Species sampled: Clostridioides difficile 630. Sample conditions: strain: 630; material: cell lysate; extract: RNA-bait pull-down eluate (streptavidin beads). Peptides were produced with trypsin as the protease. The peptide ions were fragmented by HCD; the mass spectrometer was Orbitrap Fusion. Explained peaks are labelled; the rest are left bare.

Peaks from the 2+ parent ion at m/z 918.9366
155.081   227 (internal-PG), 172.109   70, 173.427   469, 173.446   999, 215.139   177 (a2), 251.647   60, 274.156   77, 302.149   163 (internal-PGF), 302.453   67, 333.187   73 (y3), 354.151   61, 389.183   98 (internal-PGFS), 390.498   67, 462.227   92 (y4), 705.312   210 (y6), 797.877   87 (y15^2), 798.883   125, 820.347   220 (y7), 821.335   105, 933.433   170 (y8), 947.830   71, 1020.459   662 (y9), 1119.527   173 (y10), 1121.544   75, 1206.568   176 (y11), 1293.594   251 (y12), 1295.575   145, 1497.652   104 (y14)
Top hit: EIPGFSSVSIDNEETGR
Match confidence: very strong, 99%
Mods: none
Chemical formula: C77H121N21O31
Matched intensity: 55%
Bond coverage: 11 of 16
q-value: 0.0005
Source protein: Transcriptional regulator, LacI family (CD630_07960, Q189Z4)
Neutral mass: 1835.859 Da